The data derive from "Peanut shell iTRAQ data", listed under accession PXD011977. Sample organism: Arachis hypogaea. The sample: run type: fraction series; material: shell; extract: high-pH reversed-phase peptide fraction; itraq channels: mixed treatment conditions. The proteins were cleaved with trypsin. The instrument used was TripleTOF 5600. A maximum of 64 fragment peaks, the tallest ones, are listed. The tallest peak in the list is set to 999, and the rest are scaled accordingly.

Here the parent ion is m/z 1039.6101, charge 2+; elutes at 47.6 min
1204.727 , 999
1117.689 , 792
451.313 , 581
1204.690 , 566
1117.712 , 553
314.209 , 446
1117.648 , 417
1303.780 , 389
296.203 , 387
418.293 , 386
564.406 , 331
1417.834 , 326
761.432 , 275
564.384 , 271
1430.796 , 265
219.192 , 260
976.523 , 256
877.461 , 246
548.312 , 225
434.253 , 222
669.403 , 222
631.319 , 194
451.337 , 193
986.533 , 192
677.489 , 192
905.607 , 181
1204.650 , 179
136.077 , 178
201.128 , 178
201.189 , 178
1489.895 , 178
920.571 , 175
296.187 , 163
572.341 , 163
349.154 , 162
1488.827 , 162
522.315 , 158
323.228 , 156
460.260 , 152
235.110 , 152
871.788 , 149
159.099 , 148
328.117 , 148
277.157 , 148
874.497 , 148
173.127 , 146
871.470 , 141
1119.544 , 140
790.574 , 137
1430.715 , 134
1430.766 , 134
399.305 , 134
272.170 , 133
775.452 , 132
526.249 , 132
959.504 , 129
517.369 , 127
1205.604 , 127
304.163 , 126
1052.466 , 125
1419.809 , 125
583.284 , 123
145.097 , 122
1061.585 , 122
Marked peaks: 136.077: imm. Y | 173.127: a2 | 314.209: b3 | 328.117: int PDD | 349.154: int YAN | 451.313: y1 | 564.406: y2 | 572.341: b5-H2O | 677.489: y3 | 790.574: y4 | 874.497: b8 | 905.607: y5 | 1117.689: y7 | 1204.727: y8 | 1303.780: y9 | 1417.834: y10
Proposed peptide: ISLLYANVSPDDILLK[+304.2054], probability 99%
Modifications: an iTRAQ 8-plex tag on K16 | Formula: C89[13C]7H160N21[15N]O28 | Calculated mass: 2077.1978 Da | Intensity explained: 36% | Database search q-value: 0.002 | Protein: NADH-cytochrome b5 reductase (Ahy_B10g100658, A0A444WXE2) | Taxon: Arachis hypogaea | Precursor neutral mass: 2077.206 Da | Stretches of unproven order: I1-L3, L4-A6, P10-D11